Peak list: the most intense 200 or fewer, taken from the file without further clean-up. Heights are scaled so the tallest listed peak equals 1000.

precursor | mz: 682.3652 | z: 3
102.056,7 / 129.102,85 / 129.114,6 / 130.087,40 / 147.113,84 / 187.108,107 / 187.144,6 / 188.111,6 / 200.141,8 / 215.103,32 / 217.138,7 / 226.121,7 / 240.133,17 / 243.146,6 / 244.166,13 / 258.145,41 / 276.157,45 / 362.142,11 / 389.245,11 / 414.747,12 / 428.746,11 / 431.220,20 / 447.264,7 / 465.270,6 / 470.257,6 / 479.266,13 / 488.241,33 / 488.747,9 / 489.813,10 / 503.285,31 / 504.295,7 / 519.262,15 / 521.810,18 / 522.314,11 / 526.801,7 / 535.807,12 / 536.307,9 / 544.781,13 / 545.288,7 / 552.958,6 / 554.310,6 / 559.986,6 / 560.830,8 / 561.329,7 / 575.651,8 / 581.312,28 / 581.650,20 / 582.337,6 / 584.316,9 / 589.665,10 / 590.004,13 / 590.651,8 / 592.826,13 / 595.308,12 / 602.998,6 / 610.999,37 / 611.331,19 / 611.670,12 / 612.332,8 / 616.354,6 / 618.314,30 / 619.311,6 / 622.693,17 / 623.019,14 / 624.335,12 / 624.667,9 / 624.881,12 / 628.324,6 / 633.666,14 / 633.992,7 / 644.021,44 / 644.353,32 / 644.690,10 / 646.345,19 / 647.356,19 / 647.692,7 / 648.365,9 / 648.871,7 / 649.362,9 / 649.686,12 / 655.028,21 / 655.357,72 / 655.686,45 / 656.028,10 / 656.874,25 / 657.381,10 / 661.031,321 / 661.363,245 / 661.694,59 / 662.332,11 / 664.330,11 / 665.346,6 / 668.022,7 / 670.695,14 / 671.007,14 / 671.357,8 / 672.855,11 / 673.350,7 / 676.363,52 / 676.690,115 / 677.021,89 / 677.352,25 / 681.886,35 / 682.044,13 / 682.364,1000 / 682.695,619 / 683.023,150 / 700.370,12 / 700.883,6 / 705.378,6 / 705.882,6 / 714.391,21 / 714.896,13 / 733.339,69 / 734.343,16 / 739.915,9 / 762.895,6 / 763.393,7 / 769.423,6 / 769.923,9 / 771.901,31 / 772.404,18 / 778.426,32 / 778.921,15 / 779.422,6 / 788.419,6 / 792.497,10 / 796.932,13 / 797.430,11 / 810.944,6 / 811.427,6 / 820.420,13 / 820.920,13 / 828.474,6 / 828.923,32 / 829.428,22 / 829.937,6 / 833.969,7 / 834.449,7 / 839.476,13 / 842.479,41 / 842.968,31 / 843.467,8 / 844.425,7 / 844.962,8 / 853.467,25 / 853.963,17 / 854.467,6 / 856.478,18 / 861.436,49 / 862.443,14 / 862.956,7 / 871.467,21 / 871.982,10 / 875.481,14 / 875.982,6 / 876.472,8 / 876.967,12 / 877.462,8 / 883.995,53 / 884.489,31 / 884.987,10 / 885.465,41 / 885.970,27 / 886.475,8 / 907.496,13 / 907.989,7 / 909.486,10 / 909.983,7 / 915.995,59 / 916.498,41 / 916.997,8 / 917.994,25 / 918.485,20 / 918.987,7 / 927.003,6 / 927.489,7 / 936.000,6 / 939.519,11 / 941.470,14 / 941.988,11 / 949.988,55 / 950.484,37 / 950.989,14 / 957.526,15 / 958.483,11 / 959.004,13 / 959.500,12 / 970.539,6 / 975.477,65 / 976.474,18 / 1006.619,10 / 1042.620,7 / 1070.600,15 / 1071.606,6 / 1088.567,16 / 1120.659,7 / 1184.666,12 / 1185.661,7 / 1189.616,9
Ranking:
1. DVM[Oxidation]KRPITLNKDDNIEK (prob. 99%)
Modified residues: oxidation on M3; Formula: C86H149N25O30S; Matched intensity: 81%; Bond coverage: 15 of 16; Source protein: CBS domain-containing protein (MMP0278, Q6M0J2); Species: Methanococcus maripaludis; Observed mass: 2044.074 Da
Identified fragments: 102.056: imm(E) | 129.102: y1-H2O+ | 129.114: imm(R) | 130.087: y1-NH3+ | 147.113: y1+ | 187.108: a2+ | 188.111: a2+ 13C | 215.103: b2+ | 243.146: internal NK | 258.145: y2-H2O+ | 276.157: y2+ | 362.142: b3+ | 389.245: y3+ | 428.746: b7++ | 431.220: y7++ | 470.257: b8-H2O++ | 479.266: b8++ | 488.241: y8++ | 503.285: y4+ | 526.801: b9-H2O++ | 535.807: b9++ | 536.307: b9++ 13C | 544.781: y9++ | 545.288: y9++ 13C | 582.337: b5-CH4SO+ | 584.316: b10-NH3++ | 592.826: b10++ | 595.308: y10++ | 610.999: y15+++ | 611.331: y15+++ 13C | 611.670: y15+++ 13C2 | 618.314: y5+ | 619.311: y5+ 13C | 628.324: b5-H2O+ | 644.021: y16+++ | 644.353: y16+++ 13C | 644.690: y16+++ 13C2 | 646.345: b5+ | 656.874: b11++ | 657.381: b11++ 13C | 661.031: precursor-CH4SO+++ | 661.363: precursor-CH4SO+++ 13C | 661.694: precursor-CH4SO+++ 13C2 | 676.363: precursor-H2O+++ | 676.690: precursor-NH3+++ | 677.021: precursor-NH3+++ 13C | 677.352: precursor-NH3+++ 13C2 | 682.364: precursor+++ | 682.695: precursor+++ 13C | 683.023: precursor+++ 13C2 | 700.370: y12++ | 705.378: b12-H2O++ | 705.882: b12-H2O++ 13C | 714.391: b12++ | 714.896: b12++ 13C | 733.339: y6+ | 734.343: y6+ 13C | 762.895: b13-H2O++ | 763.393: b13-NH3++ | 769.423: y13-H2O++ | 769.923: y13-NH3++ | 771.901: b13++ | 772.404: b13++ 13C | 778.426: y13++ | 778.921: y13++ 13C | 779.422: y13++ 13C2 | 820.420: b14-NH3++ | 820.920: b14-NH3++ 13C | 828.474: a7+ | 828.923: b14++ | 829.428: b14++ 13C | 829.937: b14++ 13C2 | 833.969: y14-NH3++ | 842.479: y14++ | 856.478: b7+ | 861.436: y7+ | 862.443: y7+ 13C | 876.472: b15-H2O++ | 876.967: b15-NH3++ | 877.462: b15-NH3++ 13C | 883.995: y15-CH4SO++ | 884.489: y15-CH4SO++ 13C | 884.987: y15-CH4SO++ 13C2 | 885.465: b15++ | 885.970: b15++ 13C | 886.475: b15++ 13C2 | 907.496: y15-NH3++ | 907.989: y15-NH3++ 13C | 915.995: y15++ | 916.498: y15++ 13C | 916.997: y15++ 13C2 | 939.519: b8-H2O+ | 941.470: b16-NH3++ | 949.988: b16++ | 950.484: b16++ 13C | 950.989: b16++ 13C2 | 957.526: b8+ | 975.477: y8+ | 976.474: y8+ 13C | 1070.600: b9+ | 1071.606: b9+ 13C | 1088.567: y9+ | 1120.659: b10-CH4SO+ | 1184.666: b10+ | 1185.661: b10+ 13C | 1189.616: y10+

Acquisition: Species in the dataset: Nitratidesulfovibrio vulgaris str. Hildenborough and Methanococcus maripaludis S2. Digestion was done with trypsin. For these measurements the instrument was Orbitrap Exploris 480 and fragmentation was done by HCD.